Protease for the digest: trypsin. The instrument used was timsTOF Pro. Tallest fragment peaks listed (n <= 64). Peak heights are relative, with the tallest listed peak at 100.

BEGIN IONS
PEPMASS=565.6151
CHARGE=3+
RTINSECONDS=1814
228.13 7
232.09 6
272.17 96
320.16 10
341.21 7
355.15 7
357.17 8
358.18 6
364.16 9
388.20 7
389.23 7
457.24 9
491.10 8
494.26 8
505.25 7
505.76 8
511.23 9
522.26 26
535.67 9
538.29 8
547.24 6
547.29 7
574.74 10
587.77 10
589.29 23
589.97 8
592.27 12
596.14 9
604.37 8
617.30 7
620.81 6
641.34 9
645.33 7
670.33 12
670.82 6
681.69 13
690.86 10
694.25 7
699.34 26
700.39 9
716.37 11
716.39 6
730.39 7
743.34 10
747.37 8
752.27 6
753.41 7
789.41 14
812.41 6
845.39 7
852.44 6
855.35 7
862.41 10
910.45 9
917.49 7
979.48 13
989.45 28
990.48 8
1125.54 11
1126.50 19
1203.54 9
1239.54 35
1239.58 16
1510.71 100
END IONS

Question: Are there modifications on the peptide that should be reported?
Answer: No, none to report.

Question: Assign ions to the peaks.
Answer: 272.17 (y2+) | 716.37 (y6+) | 845.39 (y7+) | 989.45 (y9+) | 1126.50 (y10+) | 1239.58 (y11+) | 1510.71 (y14+) | 812.41 (y15++) | 979.48 (b10+) | 699.34 (y6-NH3+)

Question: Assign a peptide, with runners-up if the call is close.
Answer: AIDGVLHSGEITDDPR [firm, 99%]

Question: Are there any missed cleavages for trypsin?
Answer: Missed sites: 0.

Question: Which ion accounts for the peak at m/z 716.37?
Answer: The peak at m/z 716.37 comes from y6+, that is, the last 6 residues (ITDDPR), charge 1+.

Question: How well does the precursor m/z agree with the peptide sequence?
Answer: By calculation the m/z is 565.6163, which means an error of -2.2 ppm.